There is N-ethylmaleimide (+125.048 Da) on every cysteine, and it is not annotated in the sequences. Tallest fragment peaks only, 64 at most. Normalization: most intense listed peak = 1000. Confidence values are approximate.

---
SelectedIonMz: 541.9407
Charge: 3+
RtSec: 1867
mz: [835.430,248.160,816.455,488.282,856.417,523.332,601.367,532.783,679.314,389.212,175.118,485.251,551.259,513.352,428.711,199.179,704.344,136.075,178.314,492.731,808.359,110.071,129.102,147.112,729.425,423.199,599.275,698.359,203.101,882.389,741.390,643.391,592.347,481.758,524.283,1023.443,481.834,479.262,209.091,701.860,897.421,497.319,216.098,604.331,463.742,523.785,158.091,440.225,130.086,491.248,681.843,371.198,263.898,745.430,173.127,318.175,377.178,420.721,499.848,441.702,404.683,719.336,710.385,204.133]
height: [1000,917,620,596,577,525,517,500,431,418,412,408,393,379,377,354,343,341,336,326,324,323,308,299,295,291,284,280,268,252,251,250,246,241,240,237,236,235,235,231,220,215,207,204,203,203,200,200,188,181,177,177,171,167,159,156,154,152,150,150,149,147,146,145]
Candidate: HGIDQQESQLVANGK (confident)
Modified residues: none
Calculated monoisotopic mass: 1622.8012 Da
Matched intensity: 31%
Bond coverage: 11 of 14
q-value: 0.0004
Observed mass: 1622.800 Da
Assignments: imm(H) (110.071) | y1-18 (129.102) | y1-17 (130.086) | y1 (147.112) | b4-18^2 (203.101) | y2 (204.133) | y3 (318.175) | y4 (389.212) | b7^2 (404.683) | b4 (423.199) | y5 (488.282) | b5 (551.259) | y6 (601.367) | b6 (679.314) | y7 (729.425) | b7 (808.359) | y8 (816.455) | b9 (1023.443)

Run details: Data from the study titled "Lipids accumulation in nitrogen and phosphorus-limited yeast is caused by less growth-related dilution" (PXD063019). The study covers Yarrowia lipolytica and Rhodotorula toruloides. Protease used: trypsin. Peptides were fragmented with HCD.